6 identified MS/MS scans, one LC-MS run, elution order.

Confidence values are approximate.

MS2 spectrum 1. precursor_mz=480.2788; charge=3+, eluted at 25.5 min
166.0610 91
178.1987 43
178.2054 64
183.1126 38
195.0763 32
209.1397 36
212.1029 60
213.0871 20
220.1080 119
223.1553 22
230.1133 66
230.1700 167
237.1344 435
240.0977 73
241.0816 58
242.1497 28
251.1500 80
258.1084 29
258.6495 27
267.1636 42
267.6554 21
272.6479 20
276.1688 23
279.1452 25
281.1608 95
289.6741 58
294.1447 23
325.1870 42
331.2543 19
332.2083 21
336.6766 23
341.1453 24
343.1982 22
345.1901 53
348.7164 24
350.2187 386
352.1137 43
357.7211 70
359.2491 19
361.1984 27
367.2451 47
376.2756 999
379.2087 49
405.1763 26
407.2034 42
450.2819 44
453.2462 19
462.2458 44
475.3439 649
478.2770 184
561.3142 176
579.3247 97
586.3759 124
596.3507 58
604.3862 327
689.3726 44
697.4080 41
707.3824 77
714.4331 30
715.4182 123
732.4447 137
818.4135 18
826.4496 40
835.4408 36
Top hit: VHLQTQQEVK[+229.1629] [near certain, 99%]
Chemical formula: C60[13C]4H108N17[15N]O19
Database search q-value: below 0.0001
Protein: Mitochondrial dicarboxylate carrier (Slc25a10, Q9QZD8)
Position in protein: 31-40
Order not shown by the fragments: V1-H2
Ion assignments: y1 +K[+229.1629] 376.2756; y2 +V 475.3439; y3 +E 604.3862; y4 +Q 732.4447; b2 +VH 237.1344; b3 +L 350.2187; b4 +Q 478.2770; b5 +T 579.3247; b6 +Q 707.3824; b7 +Q 835.4408; y1-NH3 359.2491; y3-H2O 586.3759; y4-H2O 714.4331; y4-NH3 715.4182; y4-H2O 2+ 357.7211; b3-H2O 332.2083; b5-H2O 561.3142; b5-H2O 2+ 281.1608; b6-H2O 689.3726; b6-H2O 2+ 345.1901; b7-NH3 818.4135; a2 209.1397; a4 450.2819; internal QT-H2O 212.1029; internal HL-CO 223.1553; internal QT 230.1133; internal QE-H2O 240.0977; internal LQ 242.1497; internal HL 251.1500; internal QE 258.1084; internal LQT-H2O 325.1870; internal LQT 343.1982; internal HLQ 379.2087; tag ion 230.1700

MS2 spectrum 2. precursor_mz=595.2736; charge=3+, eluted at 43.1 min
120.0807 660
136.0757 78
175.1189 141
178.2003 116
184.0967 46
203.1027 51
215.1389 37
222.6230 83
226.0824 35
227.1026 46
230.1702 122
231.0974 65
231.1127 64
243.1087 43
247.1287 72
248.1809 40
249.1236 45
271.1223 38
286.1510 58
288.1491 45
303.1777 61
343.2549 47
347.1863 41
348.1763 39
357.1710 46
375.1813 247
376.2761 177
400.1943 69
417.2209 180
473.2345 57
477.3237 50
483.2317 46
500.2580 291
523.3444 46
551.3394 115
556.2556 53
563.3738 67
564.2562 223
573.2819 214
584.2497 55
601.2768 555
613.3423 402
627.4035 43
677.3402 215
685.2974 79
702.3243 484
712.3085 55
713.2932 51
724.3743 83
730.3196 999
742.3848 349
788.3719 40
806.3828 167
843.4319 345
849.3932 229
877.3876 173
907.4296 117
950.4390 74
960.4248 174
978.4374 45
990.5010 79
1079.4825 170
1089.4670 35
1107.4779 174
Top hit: RMSPEEFTEIM[+15.9949]NQR [near certain, 99%]
Chemical formula: C73H118N22O26S2
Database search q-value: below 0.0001
Protein: Hydroxymethylglutaryl-CoA synthase, mitochondrial (Hmgcs2, P54869)
Position in protein: 454-467
Order not shown by the fragments: R1-M2, P4-E5
Ion assignments: y1 +R 175.1189; y2 +Q 303.1777; y3 +N 417.2209; y4 +M[+15.9949] 564.2562; y5 +I 677.3402; y6 +E 806.3828; y7 +T 907.4296; b2 +RM 288.1491; b3 +S 375.1813; b5 +PE 601.2768; b6 +E 730.3196; b7 +F 877.3876; b8 +T 978.4374; b9 +E 1107.4779; y2-NH3 286.1510; y3-NH3 400.1943; y4-CH4SO 500.2580; y5-CH4SO 613.3423; y6-CH4SO 742.3848; y6-H2O 788.3719; y7-CH4SO 843.4319; y8-CH4SO 990.5010; b2-NH3 271.1223; b3-H2O 357.1710; b5-NH3 584.2497; b6-H2O 712.3085; b6-NH3 713.2932; b8-H2O 960.4248; b9-H2O 1089.4670; a3 347.1863; a5 573.2819; a6 702.3243; a7 849.3932; a8 950.4390; a9 1079.4825; internal TE-CO 203.1027; internal PE 227.1026; internal TE 231.0974; internal FT-H2O 231.1127; internal NQ 243.1087; internal FT 249.1236; F immonium 120.0807

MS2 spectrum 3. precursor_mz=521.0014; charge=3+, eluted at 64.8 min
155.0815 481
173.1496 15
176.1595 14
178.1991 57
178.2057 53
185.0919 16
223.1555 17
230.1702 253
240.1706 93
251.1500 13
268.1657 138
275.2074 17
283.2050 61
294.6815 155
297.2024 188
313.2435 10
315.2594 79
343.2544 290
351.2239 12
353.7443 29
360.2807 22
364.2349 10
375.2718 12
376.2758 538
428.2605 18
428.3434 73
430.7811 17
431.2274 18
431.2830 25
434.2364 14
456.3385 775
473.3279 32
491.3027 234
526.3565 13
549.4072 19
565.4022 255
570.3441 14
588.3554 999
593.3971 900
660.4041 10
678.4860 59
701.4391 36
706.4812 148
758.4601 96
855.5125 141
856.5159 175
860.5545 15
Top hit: [+229.1629]-LLHIPGLPDK[+229.1629] [near certain, 99%]
Chemical formula: C68[13C]8H127N15[15N]2O17
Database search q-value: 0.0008
Protein: Cytochrome P450 2D26 (Cyp2d26, Q8CIM7)
Position in protein: 233-242
Order not shown by the fragments: none
Ion assignments: y1 +K[+229.1629] 376.2758; y2 +D 491.3027; y3 +P 588.3554; y3 2+ 294.6815; y4 +L 701.4391; y4 2+ 351.2239; y5 +G 758.4601; y6 +P 855.5125; y6 2+ 428.2605; b1 +[+229.1629]-L 343.2544; b2 +L 456.3385; b3 +H 593.3971; b3 2+ 297.2024; b4 +I 706.4812; b4 2+ 353.7443; b6 +PG 860.5545; b6 2+ 430.7811; y3-H2O 570.3441; a1 315.2594; a2 428.3434; a3 565.4022; a4 678.4860; internal PG 155.0815; internal LH-CO 223.1555; internal LH 251.1500; internal IPG 268.1657; internal LHI 364.2349; tag ion 230.1702

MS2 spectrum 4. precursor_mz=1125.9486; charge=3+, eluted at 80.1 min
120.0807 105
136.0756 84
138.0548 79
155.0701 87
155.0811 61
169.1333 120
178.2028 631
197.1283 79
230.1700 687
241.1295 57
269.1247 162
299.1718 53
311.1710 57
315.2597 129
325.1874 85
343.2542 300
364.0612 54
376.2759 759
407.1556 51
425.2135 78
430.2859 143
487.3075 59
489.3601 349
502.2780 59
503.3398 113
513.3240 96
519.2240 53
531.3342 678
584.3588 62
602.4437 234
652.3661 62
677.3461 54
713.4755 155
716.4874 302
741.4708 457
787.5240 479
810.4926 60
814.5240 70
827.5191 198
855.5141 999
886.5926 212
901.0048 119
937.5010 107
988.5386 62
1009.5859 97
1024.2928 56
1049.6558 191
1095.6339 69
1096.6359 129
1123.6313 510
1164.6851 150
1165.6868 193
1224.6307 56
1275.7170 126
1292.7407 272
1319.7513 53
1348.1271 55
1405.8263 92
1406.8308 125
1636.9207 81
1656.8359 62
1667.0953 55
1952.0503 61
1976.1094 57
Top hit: [+229.1629]-ISTPLNPGNPVNNQM[+15.9949]FIQDYVANLLK[+229.1629] selected as M+1 [near certain, 98%]
Chemical formula: C146[13C]8H246N36[15N]2O44S
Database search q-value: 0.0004
Protein: Exportin-1 (Xpo1, Q6P5F9)
Position in protein: 958-983
Order not shown by the fragments: P4-L5, P7-G8, P10-V11, N12-F16
Ion assignments: y1 +K[+229.1629] 376.2759; y2 +L 489.3601; y3 +L 602.4437; y4 +N 716.4874; y5 +A 787.5240; y6 +V 886.5926; y7 +Y 1049.6558; y8 +D 1164.6851; y9 +Q 1292.7407; y10 +I 1405.8263; b1 +[+229.1629]-I 343.2542; b2 +S 430.2859; b3 +T 531.3342; b5 +PL 741.4708; b6 +N 855.5141; b8 +PG 1009.5859; b9 +N 1123.6313; b11 +PV 1319.7513; y9-NH3 1275.7170; b3-H2O 513.3240; a1 315.2597; a3 503.3398; a5 713.4755; a6 827.5191; a9 1095.6339; internal PG 155.0811; internal PV-CO 169.1333; internal PV 197.1283; internal NPG 269.1247; internal ANL 299.1718; internal NPV 311.1710; internal PLN 325.1874; internal QDY 407.1556; internal NPVN 425.2135; F immonium 120.0807; Y immonium 136.0756; tag ion 230.1700; a9 isotope 1096.6359; y8 isotope 1165.6868; y10 isotope 1406.8308

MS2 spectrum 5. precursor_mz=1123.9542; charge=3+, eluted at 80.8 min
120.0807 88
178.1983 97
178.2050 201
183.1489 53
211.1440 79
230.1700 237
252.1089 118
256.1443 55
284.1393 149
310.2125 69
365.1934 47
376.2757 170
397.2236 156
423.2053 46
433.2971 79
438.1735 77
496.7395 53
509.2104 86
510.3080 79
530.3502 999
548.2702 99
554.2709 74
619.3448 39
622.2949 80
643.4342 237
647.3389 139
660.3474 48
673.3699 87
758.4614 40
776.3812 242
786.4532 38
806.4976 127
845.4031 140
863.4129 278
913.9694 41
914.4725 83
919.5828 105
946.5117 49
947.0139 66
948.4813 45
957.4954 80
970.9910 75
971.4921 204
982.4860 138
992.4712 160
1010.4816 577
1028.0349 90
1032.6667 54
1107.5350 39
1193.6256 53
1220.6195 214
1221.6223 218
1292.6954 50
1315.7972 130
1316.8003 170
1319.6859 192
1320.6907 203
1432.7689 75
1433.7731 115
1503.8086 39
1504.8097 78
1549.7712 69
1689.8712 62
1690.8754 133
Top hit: [+229.1629]-GC[+57.0215]TVESFPLVIAGEHNIPWLLYLPGK[+229.1629] selected as M+1 [very likely, 95%]
Chemical formula: C153[13C]8H248N34[15N]2O40S
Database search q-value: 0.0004
Protein: Gamma-glutamylaminecyclotransferase (Ggact, Q923B0)
Position in protein: 34-59
Order not shown by the fragments: G1-T3, G13-E14, P18-W19
Ion assignments: y1 +K[+229.1629] 376.2757; y2 +G 433.2971; y3 +P 530.3502; y4 +L 643.4342; y5 +Y 806.4976; y6 +L 919.5828; y7 +L 1032.6667; y9 +PW 1315.7972; b3 +[+229.1629]-GC[+57.0215]T 548.2702; b4 +V 647.3389; b5 +E 776.3812; b6 +S 863.4129; b7 +F 1010.4816; b8 +P 1107.5350; b9 +L 1220.6195; b10 +V 1319.6859; b11 +I 1432.7689; b12 +A 1503.8086; b14 +GE 1689.8712; b15 2+ +H 913.9694; b16 2+ +N 970.9910; b6-H2O 845.4031; b7-H2O 992.4712; a4 619.3448; a7 982.4860; internal PL-CO 183.1489; internal PL 211.1440; internal HN 252.1089; internal PW-CO 256.1443; internal PW 284.1393; internal PLV 310.2125; internal HNI 365.1934; internal IPW 397.2236; internal GEHN 438.1735; internal IPWL 510.3080; internal PWLLY 673.3699; internal PWLLYL 786.4532; F immonium 120.0807; tag ion 230.1700; b15 2+ isotope 914.4725; b16 2+ isotope 971.4921; b9 isotope 1221.6223; y9 isotope 1316.8003; b10 isotope 1320.6907; b11 isotope 1433.7731; b12 isotope 1504.8097; b14 isotope 1690.8754

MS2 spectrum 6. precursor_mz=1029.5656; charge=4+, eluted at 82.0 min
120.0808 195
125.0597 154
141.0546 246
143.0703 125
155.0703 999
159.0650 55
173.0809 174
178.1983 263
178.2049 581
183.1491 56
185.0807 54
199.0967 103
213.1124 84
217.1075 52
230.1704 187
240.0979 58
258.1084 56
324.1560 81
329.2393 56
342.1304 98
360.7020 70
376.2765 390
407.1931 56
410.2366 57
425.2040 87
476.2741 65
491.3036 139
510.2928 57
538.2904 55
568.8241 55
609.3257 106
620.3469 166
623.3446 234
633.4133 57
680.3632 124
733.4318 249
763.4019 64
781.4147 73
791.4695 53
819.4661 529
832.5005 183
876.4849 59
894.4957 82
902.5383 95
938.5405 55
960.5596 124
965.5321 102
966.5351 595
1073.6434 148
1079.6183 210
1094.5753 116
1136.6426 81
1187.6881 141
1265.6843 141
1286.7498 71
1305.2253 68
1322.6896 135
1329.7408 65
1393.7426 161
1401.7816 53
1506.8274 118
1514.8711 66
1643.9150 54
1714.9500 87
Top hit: [+229.1629]-VM[+15.9949]FPVFLGEQIPPETLAATLAELDVNLQVLEDK[+229.1629] selected as M+1 [near certain, 99%]
Chemical formula: C183[13C]8H307N39[15N]2O56S
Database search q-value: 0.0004
Protein: Glutathione S-transferase theta-1 (Gstt1, Q64471)
Position in protein: 118-150
Order not shown by the fragments: P4-V5, P12-L20
Ion assignments: y1 +K[+229.1629] 376.2765; y2 +D 491.3036; y3 +E 620.3469; y4 +L 733.4318; y5 +V 832.5005; y6 +Q 960.5596; y7 +L 1073.6434; y8 +N 1187.6881; y9 +V 1286.7498; y10 +D 1401.7816; y11 +L 1514.8711; y12 +E 1643.9150; y13 +A 1714.9500; b1 +[+229.1629]-V 329.2393; b2 +M[+15.9949] 476.2741; b3 +F 623.3446; b5 +PV 819.4661; b6 +F 966.5351; b7 +L 1079.6183; b8 +G 1136.6426; b9 +E 1265.6843; b10 +Q 1393.7426; b11 +I 1506.8274; b6-CH4SO 902.5383; b10-CH4SO 1329.7408; a5 791.4695; a6 938.5405; internal EQ-H2O 240.0979; internal EQ 258.1084; internal PPE 324.1560; internal PPET 425.2040; internal PPETL 538.2904; internal PPETLA 609.3257; F immonium 120.0808; tag ion 230.1704

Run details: Taxon: Mus musculus. Study of how liver-specific loss of the biotin ligase Hlcs, which removes all biotin-dependent carboxylation, changes the liver proteome. Livers of 24 h fasted Hlcs floxed mice injected with eGFP (control) or iCre virus were pooled in one TMT 10-plex set and fractionated into 24 fractions. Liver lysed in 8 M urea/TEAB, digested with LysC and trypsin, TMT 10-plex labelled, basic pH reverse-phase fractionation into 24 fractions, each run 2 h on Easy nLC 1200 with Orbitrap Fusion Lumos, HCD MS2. Sample details: run type: fraction series; material: liver; genotype: Hlcs floxed; time: 24 h fasted; tmt mix: eGFP-injected control and iCre-injected Hlcs liver knockout; fraction: 12. Protease for the digest: trypsin. The peptide ions were fragmented by HCD; the mass spectrometer was Orbitrap Fusion Lumos.